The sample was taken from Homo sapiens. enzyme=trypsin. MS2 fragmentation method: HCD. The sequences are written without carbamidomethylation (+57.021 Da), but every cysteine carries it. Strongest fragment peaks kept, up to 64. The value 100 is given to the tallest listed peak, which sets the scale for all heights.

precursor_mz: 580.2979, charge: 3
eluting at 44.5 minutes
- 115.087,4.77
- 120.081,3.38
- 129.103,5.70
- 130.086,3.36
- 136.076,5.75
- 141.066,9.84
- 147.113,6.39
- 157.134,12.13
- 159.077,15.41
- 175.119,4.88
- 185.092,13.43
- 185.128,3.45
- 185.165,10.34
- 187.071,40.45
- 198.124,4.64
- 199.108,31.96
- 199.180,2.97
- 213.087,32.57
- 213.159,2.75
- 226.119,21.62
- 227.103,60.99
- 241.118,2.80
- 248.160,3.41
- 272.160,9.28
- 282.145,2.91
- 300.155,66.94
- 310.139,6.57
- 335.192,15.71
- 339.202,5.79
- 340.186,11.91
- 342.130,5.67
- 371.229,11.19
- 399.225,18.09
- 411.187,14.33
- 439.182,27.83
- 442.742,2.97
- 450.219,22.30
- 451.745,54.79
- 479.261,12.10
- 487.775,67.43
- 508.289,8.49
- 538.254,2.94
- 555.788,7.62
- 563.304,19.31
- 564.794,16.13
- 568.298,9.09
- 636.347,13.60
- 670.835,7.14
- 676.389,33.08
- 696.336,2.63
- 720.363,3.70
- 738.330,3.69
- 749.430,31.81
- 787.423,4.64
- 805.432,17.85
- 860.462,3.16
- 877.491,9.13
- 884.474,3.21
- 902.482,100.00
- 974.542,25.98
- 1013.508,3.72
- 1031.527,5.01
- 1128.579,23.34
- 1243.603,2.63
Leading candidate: GELVPDPEPELIDSTK
How sure: very high
Mods: none; Chemical formula: C76H123N17O29; Calculated mass: 1737.8673 Da; Bond coverage: 14 of 15; From protein: Neuropeptide Y receptor type 2 (NPY2R, P49146); Precursor neutral mass: 1737.872 Da; Order not fixed by the main ion series: G1-E2
Ion assignments: 902.482 -> y8; 300.155 -> b3; 227.103 -> int. PE; 451.745 -> y8^2; 187.071 -> b2; 676.389 -> y6; 213.087 -> int. PD; 199.108 -> int. PE-CO; 439.182 -> int. PDPE; 1128.579 -> y10; 450.219 -> y4; 563.304 -> y5; 399.225 -> b4; 805.432 -> y7; 564.794 -> y10^2; 335.192 -> y3; 159.077 -> a2; 185.092 -> int. PD-CO; 340.186 -> int. PEL; 371.229 -> a4; 185.165 -> int. LV-CO; 272.160 -> a3; 568.298 -> int. PELID; 555.788 -> y10-H2O^2; 670.835 -> y12^2; 310.139 -> int. PDP; 147.113 -> y1; 129.103 -> y1-H2O; 342.130 -> int. DPE; 1031.527 -> y9; 787.423 -> y7-H2O; 1013.508 -> y9-H2O; 720.363 -> y13^2; 248.160 -> y2; 130.086 -> y1-NH3; 884.474 -> y8-H2O; 442.742 -> y8-H2O^2; 282.145 -> b3-H2O; 213.159 -> int. LV; 1243.603 -> y11